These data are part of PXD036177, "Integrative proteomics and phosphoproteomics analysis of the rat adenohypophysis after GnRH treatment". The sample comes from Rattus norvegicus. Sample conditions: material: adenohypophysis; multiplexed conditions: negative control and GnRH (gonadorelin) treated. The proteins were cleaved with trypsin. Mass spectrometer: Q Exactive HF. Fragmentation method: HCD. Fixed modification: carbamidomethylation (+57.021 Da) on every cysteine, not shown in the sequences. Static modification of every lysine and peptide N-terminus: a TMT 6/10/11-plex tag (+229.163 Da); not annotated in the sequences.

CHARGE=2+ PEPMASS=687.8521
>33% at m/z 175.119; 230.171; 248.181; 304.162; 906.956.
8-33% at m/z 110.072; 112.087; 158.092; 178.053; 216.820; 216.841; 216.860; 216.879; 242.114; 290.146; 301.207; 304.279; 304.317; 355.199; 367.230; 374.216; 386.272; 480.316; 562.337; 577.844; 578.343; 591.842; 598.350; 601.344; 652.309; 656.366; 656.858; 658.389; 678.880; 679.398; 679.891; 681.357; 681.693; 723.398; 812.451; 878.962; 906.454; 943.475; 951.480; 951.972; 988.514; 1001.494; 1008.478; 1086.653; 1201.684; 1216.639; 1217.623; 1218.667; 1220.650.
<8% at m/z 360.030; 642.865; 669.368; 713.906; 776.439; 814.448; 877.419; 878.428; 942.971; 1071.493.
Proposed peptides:
1) HLQDYDQAR [98%]
Precursor error: +0.4 ppm
Protein match: Tetratricopeptide repeat protein 9C (Ttc9c, Q6P5P3)
Residues: 120-128
Protein's organism: Rattus norvegicus
Peptide ends: one end was not made by the enzyme
Peak annotations:
imm. H: 110.072
imm. R-NH3: 112.087
y1-NH3: 158.092
y1: 175.119
cleaved tag: 230.171
b1: 367.230
y3: 374.216
b2: 480.316
y5: 652.309
b4: 723.398
b6: 1001.494
y8: 1008.478